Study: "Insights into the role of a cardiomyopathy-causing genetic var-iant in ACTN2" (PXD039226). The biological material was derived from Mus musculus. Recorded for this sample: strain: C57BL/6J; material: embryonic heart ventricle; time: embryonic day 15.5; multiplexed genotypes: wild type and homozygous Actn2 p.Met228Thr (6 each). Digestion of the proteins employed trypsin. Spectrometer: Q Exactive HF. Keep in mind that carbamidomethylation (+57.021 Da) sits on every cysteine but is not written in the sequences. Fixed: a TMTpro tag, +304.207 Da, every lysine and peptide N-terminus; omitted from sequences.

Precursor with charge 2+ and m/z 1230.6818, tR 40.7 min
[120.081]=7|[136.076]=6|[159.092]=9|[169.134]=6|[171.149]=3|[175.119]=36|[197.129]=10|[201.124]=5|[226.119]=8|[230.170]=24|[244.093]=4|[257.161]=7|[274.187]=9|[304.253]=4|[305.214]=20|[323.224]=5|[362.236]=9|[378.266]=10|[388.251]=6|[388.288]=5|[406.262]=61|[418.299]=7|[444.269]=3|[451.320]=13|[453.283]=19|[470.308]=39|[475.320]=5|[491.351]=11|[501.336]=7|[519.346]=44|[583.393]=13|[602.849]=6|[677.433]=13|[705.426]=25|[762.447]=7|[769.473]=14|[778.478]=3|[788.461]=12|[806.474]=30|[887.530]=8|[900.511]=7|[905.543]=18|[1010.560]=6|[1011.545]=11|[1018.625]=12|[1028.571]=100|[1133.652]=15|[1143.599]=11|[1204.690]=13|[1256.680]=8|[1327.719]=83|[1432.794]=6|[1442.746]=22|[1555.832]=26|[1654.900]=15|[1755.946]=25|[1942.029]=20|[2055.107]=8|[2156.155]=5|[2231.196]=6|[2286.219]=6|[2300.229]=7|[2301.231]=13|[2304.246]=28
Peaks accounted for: 159.092 immonium W, 169.134 internal PV-CO, 175.119 y1, 197.129 internal PV, 201.124 internal TV, 244.093 internal DQ, 257.161 y2-NH3, 274.187 y2, 305.214 tag ion, 378.266 a1, 406.262 b1, 453.283 y4-NH3, 470.308 y4, 491.351 a2, 501.336 b2-H2O, 519.346 b2, 583.393 y5, 677.433 a3, 705.426 b3, 769.473 y6, 778.478 a4, 788.461 b4-H2O, 806.474 b4, 887.530 b5-H2O, 900.511 y7, 905.543 b5, 1011.545 y8-NH3, 1018.625 b6, 1028.571 y8, 1133.652 b7, 1143.599 y9, 1204.690 b8, 1256.680 y10, 1327.719 y11, 1432.794 b10, 1442.746 y12, 1555.832 y13, 1654.900 y14, 1755.946 y15, 1942.029 y16, 2055.107 y17
Suggested sequence: TLWTVLDAIDQMWLPVVR
Assignment confidence: 0.99
Alternative assignments: none in contention
PTMs: only the fixed ones | Chemical formula: C109[13C]7H183N25[15N]2O29S | Explained intensity: 81% | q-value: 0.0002 | Protein: Phosphoglycerate mutase 1 (Pgam1, Q9DBJ1) | Residues: 66-83 | Taxon: Mus musculus